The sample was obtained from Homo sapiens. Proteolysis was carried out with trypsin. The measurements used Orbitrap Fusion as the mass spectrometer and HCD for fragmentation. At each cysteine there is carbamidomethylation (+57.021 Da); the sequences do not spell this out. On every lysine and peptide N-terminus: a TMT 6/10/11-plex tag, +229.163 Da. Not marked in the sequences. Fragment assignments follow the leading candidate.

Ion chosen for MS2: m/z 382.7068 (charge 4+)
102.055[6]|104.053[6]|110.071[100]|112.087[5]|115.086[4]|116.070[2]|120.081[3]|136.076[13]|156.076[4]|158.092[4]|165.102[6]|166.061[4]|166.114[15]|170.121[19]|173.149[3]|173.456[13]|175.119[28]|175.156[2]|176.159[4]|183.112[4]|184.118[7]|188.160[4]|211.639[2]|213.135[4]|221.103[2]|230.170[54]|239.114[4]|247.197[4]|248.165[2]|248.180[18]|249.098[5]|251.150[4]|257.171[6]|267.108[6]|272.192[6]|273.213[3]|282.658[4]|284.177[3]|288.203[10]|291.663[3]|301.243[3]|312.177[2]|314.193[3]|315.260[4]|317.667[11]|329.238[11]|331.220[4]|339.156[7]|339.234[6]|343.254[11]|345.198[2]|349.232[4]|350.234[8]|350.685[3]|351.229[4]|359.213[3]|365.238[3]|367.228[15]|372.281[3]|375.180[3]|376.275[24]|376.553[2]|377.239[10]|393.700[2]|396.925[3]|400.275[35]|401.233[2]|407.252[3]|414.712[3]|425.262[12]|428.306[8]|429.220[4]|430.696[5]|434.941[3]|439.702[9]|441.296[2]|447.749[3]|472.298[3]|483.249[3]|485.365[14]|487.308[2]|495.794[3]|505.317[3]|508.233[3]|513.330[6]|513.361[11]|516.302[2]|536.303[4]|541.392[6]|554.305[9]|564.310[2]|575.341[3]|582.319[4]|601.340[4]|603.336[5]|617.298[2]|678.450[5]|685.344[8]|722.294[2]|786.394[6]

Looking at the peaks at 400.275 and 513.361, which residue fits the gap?
The peaks are 113.086 apart, matching leucine or isoleucine (L/I) with residue mass 113.084.

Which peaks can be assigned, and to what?
175.119 y1 +R, 331.220 y2 +R, 166.114 y2++, 317.667 y5++ +STN[+0.9840], 375.180 y6++ +D, 439.702 y7++ +E, 508.233 y8++ +H, 339.156 y8+++, 343.254 b1 +L, 400.275 b2 +G, 513.361 b3 +I, 447.749 b6++ +HED, 158.092 y1-NH3, 314.193 y2-NH3, 429.220 y3-NH3, 617.298 y5-NH3, 430.696 y7-H2O++, 315.260 a1, 372.281 a2, 485.365 a3, 102.055 imm E, 110.071 imm H, 112.087 imm R-NH3, 230.170 whole tag

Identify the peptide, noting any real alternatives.
#1 LGIHEDSTN[+0.9840]RR: 99%

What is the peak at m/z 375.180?
m/z 375.180 is assigned as y6++, that is, the last 6 residues (DSTNRR), charge 2+.